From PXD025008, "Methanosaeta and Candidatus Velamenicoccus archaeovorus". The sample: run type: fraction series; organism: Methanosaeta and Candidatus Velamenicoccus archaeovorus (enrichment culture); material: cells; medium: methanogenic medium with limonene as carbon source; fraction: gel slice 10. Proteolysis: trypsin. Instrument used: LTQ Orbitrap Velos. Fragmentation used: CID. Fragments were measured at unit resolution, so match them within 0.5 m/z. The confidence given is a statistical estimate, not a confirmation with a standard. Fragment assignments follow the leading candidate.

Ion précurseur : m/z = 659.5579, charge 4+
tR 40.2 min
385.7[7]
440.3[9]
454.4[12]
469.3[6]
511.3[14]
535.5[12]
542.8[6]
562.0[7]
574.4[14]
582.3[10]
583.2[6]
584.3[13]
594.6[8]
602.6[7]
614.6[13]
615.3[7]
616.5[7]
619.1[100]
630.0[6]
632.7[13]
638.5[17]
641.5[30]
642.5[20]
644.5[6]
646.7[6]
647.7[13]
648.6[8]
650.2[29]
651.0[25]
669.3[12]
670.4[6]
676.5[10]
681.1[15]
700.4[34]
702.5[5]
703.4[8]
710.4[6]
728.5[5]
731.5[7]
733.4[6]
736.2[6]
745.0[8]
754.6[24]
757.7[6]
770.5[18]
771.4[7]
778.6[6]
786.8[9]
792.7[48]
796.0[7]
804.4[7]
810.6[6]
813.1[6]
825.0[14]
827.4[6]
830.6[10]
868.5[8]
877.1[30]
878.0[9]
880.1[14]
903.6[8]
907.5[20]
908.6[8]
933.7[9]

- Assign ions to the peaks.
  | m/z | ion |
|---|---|
| 440.3 | y4 |
| 511.3 | y5 +A |
| 582.3 | y6 +A |
| 669.3 | y7 +S |
| 770.5 | y8 +T |
| 681.1 | y14++ |
| 454.4 | y14+++ |
| 745.0 | y15++ +Q |
| 700.4 | y21+++ |
| 754.6 | y22+++ +Y |
| 792.7 | y23+++ +N |
| 825.0 | y24+++ +P |
| 574.4 | b10++ |
| 638.5 | b11++ +Q |
| 731.5 | b13++ +GE |
| 813.1 | b14++ +Y |
| 877.1 | b16++ +AG |
| 933.7 | b17++ +I |
| 670.4 | y7 isotope |
| 771.4 | y8 isotope |

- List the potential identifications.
  - YPNYAMNVGHQGEYAGITSAAHAGR, probability 99%

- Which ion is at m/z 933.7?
  The ion b17++ accounts for m/z 933.7: the first 17 residues (YPNYAMNVGHQGEYAGI), charge 2+.

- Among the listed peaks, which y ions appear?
  y4, y5, y6, y7, y8, y14, y15, y21, y22, y23 and y24.

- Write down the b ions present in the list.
  b10, b11, b13, b14, b16 and b17.